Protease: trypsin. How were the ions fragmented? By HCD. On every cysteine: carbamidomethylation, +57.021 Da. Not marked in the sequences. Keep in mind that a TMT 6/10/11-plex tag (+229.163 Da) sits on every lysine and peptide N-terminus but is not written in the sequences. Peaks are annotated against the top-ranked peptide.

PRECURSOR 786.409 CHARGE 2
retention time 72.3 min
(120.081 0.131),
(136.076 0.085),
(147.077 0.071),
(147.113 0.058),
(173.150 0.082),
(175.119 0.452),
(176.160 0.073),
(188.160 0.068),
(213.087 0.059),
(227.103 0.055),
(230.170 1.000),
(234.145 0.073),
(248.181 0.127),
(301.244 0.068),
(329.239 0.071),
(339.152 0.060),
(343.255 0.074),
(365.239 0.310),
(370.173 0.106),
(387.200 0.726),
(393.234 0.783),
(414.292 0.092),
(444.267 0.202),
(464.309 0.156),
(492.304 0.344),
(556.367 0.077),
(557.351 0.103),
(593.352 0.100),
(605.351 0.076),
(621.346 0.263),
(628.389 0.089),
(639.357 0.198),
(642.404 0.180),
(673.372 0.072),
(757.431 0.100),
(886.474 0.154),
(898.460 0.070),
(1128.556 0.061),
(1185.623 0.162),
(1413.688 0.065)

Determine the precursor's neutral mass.
1570.803 Da, i.e. (m/z − 1.00728) × 2.

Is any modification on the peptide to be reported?
No, none to report.

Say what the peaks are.
175.119 [y1], 230.170 [whole tag], 301.244 [a1], 329.239 [b1], 370.173 [y3-NH3], 387.200 [y3], 444.267 [b2], 557.351 [b3], 628.389 [b4], 757.431 [b5], 886.474 [b6], 1128.556 [y10], 1185.623 [b9]

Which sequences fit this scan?
VDLAEELADPDR
Match probability: 99%

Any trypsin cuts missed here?
Zero missed sites.

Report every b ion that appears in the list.
b1, b2, b3, b4, b5, b6 and b9.